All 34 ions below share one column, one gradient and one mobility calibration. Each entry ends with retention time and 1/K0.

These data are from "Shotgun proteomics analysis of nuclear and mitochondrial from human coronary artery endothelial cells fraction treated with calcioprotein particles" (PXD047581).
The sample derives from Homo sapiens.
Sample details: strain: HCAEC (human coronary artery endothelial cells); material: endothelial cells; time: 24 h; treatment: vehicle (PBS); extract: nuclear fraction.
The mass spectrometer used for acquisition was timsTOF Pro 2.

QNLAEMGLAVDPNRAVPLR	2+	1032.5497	37.7	1.244
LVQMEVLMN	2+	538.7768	40.4	0.843
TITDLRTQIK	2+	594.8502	17.1	0.945
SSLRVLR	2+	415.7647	10.2	0.804
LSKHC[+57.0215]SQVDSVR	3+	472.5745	7.5	0.818
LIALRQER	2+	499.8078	11.4	0.881
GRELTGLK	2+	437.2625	8.8	0.809
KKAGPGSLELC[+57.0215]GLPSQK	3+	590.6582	18.4	0.840
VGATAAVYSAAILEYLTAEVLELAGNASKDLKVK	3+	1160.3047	54.6	1.267
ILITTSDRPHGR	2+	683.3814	10.2	0.988
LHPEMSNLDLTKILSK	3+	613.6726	37.7	0.890
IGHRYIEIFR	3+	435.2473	19.3	0.790
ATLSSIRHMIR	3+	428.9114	17.1	0.760
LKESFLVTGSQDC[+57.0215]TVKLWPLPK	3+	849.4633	42.1	1.044
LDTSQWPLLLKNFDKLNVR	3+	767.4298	47.4	0.950
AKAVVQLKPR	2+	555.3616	8.6	0.955
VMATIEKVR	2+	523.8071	12.0	0.896
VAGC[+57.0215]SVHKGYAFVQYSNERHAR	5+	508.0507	11.7	0.804
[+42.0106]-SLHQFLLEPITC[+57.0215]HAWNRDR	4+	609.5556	41.3	0.856
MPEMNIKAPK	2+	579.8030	17.2	0.904
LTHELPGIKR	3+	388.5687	11.6	0.734
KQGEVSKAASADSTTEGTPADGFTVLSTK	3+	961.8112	23.5	1.034
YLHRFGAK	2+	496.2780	7.8	0.859
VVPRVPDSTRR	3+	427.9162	9.1	0.737
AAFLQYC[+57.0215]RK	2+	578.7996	13.7	0.909
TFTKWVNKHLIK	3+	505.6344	16.2	0.784
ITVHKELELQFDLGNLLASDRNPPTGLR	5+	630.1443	44.6	0.916
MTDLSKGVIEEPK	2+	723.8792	20.0	1.026
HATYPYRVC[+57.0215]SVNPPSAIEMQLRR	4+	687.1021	28.5	0.961
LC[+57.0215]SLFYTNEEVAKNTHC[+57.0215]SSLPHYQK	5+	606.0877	25.7	0.893
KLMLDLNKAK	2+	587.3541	14.6	0.942
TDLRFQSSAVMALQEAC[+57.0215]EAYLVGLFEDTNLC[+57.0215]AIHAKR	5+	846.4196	52.2	1.028
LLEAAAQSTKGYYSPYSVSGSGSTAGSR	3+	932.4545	26.5	1.013
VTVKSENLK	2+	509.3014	8.3	0.885